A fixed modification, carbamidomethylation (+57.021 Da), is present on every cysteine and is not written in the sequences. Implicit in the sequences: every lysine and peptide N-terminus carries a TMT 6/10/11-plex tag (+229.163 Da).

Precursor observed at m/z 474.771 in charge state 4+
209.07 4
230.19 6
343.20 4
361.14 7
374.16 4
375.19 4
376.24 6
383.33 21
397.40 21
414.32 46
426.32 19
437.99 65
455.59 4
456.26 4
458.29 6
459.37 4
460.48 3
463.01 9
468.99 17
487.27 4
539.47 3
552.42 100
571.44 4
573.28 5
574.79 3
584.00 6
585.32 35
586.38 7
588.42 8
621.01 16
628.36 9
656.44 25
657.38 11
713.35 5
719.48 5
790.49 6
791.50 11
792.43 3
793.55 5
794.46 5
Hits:
1. LLEAHYARPEIAQR (confidence 0.99)
Modified residues: only the fixed ones
Monoisotopic mass: 1895.0580 Da
Share of listed intensity explained: 70%
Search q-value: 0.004
Source protein: Retinol-binding protein 3 (Rbp3, P49194)
Residues: 644-657
Species: Mus musculus
Fragment matches:
y3+ 374.16
y4+ 487.27
y6+ 713.35
y9++ 552.42
y10++ 621.01
y10+++ 414.32
y11+++ 437.99
b1+ 343.20
b2+ 456.26
b3+ 585.32
b5+ 793.55
b5++ 397.40
y7-H2O++ 426.32
a4+ 628.36
b4+ or y11++ 656.44
b3+ 13C 586.38

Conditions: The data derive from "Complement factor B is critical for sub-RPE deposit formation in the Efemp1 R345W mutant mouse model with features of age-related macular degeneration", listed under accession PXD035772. Sample origin: Mus musculus. Peptides were generated by digestion with trypsin. Fragmentation: CID; instrument: Orbitrap Fusion Lumos. Fragment masses are of low resolution, good to about 0.5 m/z.